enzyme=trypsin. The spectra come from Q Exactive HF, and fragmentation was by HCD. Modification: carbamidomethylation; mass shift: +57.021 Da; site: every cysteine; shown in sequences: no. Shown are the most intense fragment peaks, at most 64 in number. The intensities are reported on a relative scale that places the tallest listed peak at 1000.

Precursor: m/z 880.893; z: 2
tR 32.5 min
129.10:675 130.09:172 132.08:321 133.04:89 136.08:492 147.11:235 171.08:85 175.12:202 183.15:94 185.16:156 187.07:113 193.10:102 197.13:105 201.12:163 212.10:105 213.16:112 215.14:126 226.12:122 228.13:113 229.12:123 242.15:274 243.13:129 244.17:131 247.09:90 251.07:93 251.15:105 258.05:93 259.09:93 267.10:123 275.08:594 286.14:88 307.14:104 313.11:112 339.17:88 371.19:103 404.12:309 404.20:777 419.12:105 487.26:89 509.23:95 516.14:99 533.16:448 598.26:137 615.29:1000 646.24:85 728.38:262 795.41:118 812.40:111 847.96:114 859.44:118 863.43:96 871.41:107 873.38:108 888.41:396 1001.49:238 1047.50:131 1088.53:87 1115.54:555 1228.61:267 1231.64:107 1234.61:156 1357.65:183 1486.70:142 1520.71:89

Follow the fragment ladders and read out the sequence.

The 2+ precursor at m/z 880.893 corresponds to a neutral mass of 1759.771 Da.

The y series is read from the C-terminus and starts from water plus a proton (19.018):
y1 147.11: +128.09 = K
y2 307.14: +160.03 = C(+57.02)
y3 404.20: +97.06 = P
y5 615.29: +211.09 = maybe N + P; order not shown
y6 728.38: +113.09 = L/I
y7 888.41: +160.03 = C(+57.02)
y8 1001.49: +113.08 = L/I
y9 1115.54: +114.05 = N
y10 1228.61: +113.07 = L/I
y11 1357.65: +129.04 = E
y12 1486.70: +129.05 = E
Spacing between the final y ion and MH+: 274.08 = maybe C(+57.02) + N; order not shown

From a start of one proton (1.007), the b ions read from the N-terminal end:
b2 275.08: +274.07 = maybe C(+57.02) + N; order not shown
b3 404.12: +129.04 = E
b4 533.16: +129.04 = E
b5 646.24: +113.08 = L/I
b7 873.38: +227.14 = maybe A + R, or L/I + N, or Q + V; order not shown

What the steps support is [274.07 Da]EELNLCL[211.09 Da]PCK; they leave the rest open. Leu and Ile weigh the same, so both are written L.

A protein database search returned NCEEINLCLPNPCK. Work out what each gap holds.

274.07 Da is NC[Carbamidomethyl], whose residues add up to 274.074.
211.09 Da is PN, whose residues add up to 211.096.
The peptide's calculated mass is 1759.769 Da.

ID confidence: 99%
Peak annotations:
y1+: 147.11
y2+: 307.14
y3+: 404.20
y5+: 615.29
y6+: 728.38
y7+: 888.41
y8+: 1001.49
y9+: 1115.54
y10+: 1228.61
y11+: 1357.65
y12+: 1486.70
b2+: 275.08
b3+: 404.12
b4+: 533.16
b5+: 646.24
b7+: 873.38
y1-H2O+: 129.10
y1-NH3+: 130.09
y5-NH3+: 598.26
b2-NH3+: 258.05
b4-NH3+: 516.14
a2+: 247.09
int PN: 212.10
int EI-CO: 215.14
int IN: 228.13
int EI: 243.13
int EE: 259.09
int CEE: 419.12
imm. C(cam): 133.04